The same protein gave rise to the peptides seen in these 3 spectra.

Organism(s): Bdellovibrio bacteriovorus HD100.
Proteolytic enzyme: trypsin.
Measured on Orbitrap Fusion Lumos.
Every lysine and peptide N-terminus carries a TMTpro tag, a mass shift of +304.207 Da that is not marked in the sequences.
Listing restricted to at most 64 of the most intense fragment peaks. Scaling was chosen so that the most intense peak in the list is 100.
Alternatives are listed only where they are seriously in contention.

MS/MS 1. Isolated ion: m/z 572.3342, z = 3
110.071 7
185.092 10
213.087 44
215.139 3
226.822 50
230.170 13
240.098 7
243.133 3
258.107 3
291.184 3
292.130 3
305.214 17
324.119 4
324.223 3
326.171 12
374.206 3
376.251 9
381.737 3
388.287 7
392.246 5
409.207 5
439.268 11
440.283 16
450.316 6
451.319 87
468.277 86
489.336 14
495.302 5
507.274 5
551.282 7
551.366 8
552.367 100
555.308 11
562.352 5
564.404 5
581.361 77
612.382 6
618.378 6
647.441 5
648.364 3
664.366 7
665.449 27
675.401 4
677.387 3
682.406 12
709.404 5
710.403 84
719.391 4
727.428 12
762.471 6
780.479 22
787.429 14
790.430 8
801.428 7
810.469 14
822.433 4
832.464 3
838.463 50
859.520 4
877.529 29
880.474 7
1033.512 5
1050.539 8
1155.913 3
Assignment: YLEQPDLTK
Est. probability: 0.99
Peak labels:
110.071 7 unassigned
185.092 10 int(PD-CO)
213.087 44 int(PD)
215.139 3 int(LT)
226.822 50 unassigned
230.170 13 unassigned
240.098 7 int(EQ-H2O)
243.133 3 int(LE)
258.107 3 int(EQ)
291.184 3 unassigned
292.130 3 unassigned
305.214 17 cleaved tag
324.119 4 unassigned
324.223 3 y3-H2O^2
326.171 12 int(PDL)
374.206 3 unassigned
376.251 9 unassigned
381.737 3 y4-H2O^2
388.287 7 unassigned
392.246 5 unassigned
409.207 5 unassigned
439.268 11 y5^2
440.283 16 a1
450.316 6 unassigned
451.319 87 y1
468.277 86 b1
489.336 14 unassigned
495.302 5 unassigned
507.274 5 unassigned
551.282 7 unassigned
551.366 8 unassigned
552.367 100 y2
555.308 11 unassigned
562.352 5 unassigned
564.404 5 unassigned
581.361 77 b2
612.382 6 unassigned
618.378 6 unassigned
647.441 5 y3-H2O
648.364 3 unassigned
664.366 7 unassigned
665.449 27 y3
675.401 4 unassigned
677.387 3 unassigned
682.406 12 a3
709.404 5 unassigned
710.403 84 b3
719.391 4 unassigned
727.428 12 unassigned
762.471 6 y4-H2O
780.479 22 y4
787.429 14 unassigned
790.430 8 unassigned
801.428 7 unassigned
810.469 14 a4
822.433 4 unassigned
832.464 3 unassigned
838.463 50 b4
859.520 4 y5-H2O
877.529 29 y5
880.474 7 unassigned
1033.512 5 b6-NH3
1050.539 8 b6
1155.913 3 unassigned

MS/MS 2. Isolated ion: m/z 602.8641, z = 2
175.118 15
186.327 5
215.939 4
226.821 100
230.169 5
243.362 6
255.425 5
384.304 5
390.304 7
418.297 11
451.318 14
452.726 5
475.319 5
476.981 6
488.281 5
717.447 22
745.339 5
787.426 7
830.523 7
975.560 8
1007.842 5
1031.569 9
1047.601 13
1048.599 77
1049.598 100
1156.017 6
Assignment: LADLLAER
Est. probability: 0.95
Peak labels:
175.118 15 y1
186.327 5 unassigned
215.939 4 unassigned
226.821 100 unassigned
230.169 5 unassigned
243.362 6 unassigned
255.425 5 unassigned
384.304 5 unassigned
390.304 7 a1
418.297 11 b1
451.318 14 unassigned
452.726 5 unassigned
475.319 5 unassigned
476.981 6 unassigned
488.281 5 y4
717.447 22 b4
745.339 5 unassigned
787.426 7 y7
830.523 7 b5
975.560 8 unassigned
1007.842 5 unassigned
1031.569 9 unassigned
1047.601 13 unassigned
1048.599 77 unassigned
1049.598 100 unassigned
1156.017 6 unassigned

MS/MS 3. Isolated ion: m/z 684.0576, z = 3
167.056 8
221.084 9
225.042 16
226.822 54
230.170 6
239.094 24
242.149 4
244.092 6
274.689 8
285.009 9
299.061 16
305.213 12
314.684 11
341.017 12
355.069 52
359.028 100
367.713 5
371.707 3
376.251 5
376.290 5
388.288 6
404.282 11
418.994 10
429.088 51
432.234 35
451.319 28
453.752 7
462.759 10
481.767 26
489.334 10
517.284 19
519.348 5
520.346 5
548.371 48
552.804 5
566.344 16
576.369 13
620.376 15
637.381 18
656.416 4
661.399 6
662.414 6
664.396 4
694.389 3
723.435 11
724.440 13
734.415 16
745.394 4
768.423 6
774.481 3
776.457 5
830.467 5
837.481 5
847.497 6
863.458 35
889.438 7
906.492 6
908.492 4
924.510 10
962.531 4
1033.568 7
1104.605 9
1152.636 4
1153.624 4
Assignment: ALMNEVAAVANNPK
Est. probability: 0.99
Peak labels:
167.056 8 unassigned
221.084 9 unassigned
225.042 16 unassigned
226.822 54 unassigned
230.170 6 unassigned
239.094 24 unassigned
242.149 4 int(VAA)
244.092 6 unassigned
274.689 8 y2^2
285.009 9 unassigned
299.061 16 unassigned
305.213 12 cleaved tag
314.684 11 unassigned
341.017 12 unassigned
355.069 52 unassigned
359.028 100 unassigned
367.713 5 unassigned
371.707 3 unassigned
376.251 5 b1
376.290 5 unassigned
388.288 6 unassigned
404.282 11 unassigned
418.994 10 unassigned
429.088 51 unassigned
432.234 35 unassigned
451.319 28 y1
453.752 7 unassigned
462.759 10 unassigned
481.767 26 unassigned
489.334 10 b2
517.284 19 unassigned
519.348 5 unassigned
520.346 5 unassigned
548.371 48 y2
552.804 5 unassigned
566.344 16 unassigned
576.369 13 unassigned
620.376 15 b3
637.381 18 unassigned
656.416 4 unassigned
661.399 6 unassigned
662.414 6 y3
664.396 4 unassigned
694.389 3 unassigned
723.435 11 unassigned
724.440 13 unassigned
734.415 16 b4
745.394 4 unassigned
768.423 6 unassigned
774.481 3 unassigned
776.457 5 y4
830.467 5 y5-NH3
837.481 5 unassigned
847.497 6 y5
863.458 35 b5
889.438 7 unassigned
906.492 6 unassigned
908.492 4 unassigned
924.510 10 unassigned
962.531 4 b6
1033.568 7 b7
1104.605 9 b8
1152.636 4 unassigned
1153.624 4 unassigned
Likely also present: TLGFNSLDQMADK/3 at m/z 683.37, with 519.348 [b2]; 566.344 [y2]; 576.369 [b3]; 637.381 [y3]; 723.435 [b4]; 768.423 [y4]; 837.481 [b5]; 924.510 [b6]

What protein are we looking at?
Adventurous gliding motility protein U (Bd0417, Q6MQP3).

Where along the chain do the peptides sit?
LADLLAER (61-68), YLEQPDLTK (296-304), ALMNEVAAVANNPK (547-560).

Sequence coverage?
Together they cover 31 out of 987 residues (3%).